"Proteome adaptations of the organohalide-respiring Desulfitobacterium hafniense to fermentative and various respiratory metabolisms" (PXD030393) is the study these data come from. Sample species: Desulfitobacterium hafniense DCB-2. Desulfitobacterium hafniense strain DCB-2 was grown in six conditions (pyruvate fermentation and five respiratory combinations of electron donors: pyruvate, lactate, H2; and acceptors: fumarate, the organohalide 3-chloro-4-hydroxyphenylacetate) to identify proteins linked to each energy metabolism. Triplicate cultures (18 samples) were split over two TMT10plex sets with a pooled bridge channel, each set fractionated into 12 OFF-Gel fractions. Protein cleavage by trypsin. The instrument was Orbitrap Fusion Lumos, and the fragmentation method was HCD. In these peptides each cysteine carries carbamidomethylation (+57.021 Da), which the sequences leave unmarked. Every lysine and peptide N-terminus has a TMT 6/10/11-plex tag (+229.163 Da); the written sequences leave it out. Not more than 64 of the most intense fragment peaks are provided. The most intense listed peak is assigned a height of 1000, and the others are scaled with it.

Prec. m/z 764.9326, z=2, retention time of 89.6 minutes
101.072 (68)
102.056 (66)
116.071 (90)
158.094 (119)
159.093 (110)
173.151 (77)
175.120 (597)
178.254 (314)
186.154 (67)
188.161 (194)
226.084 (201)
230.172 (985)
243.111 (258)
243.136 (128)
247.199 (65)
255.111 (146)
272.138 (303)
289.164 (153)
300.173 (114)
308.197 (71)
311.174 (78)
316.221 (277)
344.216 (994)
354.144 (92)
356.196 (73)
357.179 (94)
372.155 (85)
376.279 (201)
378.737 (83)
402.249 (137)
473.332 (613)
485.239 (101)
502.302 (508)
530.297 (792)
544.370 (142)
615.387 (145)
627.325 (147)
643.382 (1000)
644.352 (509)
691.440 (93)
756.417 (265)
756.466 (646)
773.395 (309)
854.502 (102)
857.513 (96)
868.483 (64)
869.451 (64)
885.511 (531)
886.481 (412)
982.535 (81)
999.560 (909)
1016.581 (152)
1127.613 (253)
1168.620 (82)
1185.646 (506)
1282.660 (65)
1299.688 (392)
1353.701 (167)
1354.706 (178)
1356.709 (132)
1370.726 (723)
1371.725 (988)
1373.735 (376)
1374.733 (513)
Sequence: NWLLENQINR
Conf.: 0.99
Elemental formula: C65[13C]4H110N19[15N]O19; Share of listed intensity explained: 66%; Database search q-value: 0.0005; Taxon: Desulfitobacterium hafniense; Precursor neutral mass: 1527.851 Da
Ion assignments: 643.382 [b3]; 344.216 [b1]; 230.172 [whole tag]; 999.560 [b6]; 530.297 [b2]; 756.466 [b4]; 175.120 [y1]; 885.511 [b5]; 644.352 [y5]; 502.302 [a2]; 1185.646 [y9]; 886.481 [y7]; 773.395 [y6]; 272.138 [y2-NH3]; 316.221 [a1]; 756.417 [prec-NH3^2+]; 243.111 [NQ internal]; 1127.613 [b7]; 289.164 [y2]; 627.325 [y5-NH3]; 615.387 [a3]; 402.249 [y3]; 243.136 [LE internal]; 158.094 [y1-NH3]; 300.173 [WL internal]; 159.093 [W immonium]; 485.239 [LENQ internal]; 857.513 [a5]; 357.179 [LEN internal]; 354.144 [ENQ-H2O internal]; 372.155 [ENQ internal]; 1168.620 [y9-NH3]; 982.535 [b6-NH3]; 356.196 [NQI internal]; 101.072 [Q immonium]; 102.056 [E immonium]; 868.483 [b5-NH3]; 869.451 [y7-NH3]